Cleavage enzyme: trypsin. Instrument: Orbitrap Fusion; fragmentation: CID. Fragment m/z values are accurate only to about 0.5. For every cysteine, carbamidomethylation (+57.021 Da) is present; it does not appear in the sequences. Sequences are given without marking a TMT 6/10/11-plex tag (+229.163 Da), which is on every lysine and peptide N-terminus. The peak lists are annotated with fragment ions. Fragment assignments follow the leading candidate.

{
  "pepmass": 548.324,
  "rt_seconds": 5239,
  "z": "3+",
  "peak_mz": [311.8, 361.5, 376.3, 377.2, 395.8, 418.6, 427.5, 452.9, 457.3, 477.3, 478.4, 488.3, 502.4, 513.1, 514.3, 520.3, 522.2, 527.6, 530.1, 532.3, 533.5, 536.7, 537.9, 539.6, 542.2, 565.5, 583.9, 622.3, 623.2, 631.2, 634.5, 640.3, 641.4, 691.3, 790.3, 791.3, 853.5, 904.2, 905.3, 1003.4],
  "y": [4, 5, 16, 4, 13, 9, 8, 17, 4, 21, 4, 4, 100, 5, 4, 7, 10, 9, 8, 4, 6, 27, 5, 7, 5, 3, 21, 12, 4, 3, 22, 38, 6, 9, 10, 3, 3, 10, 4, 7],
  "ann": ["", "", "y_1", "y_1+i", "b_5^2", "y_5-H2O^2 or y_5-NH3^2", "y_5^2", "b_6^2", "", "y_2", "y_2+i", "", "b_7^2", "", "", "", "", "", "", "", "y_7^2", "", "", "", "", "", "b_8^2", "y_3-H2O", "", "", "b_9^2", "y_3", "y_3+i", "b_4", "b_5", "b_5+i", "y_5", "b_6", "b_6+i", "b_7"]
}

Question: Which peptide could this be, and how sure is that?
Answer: YGQLVNVYTK, probability 99%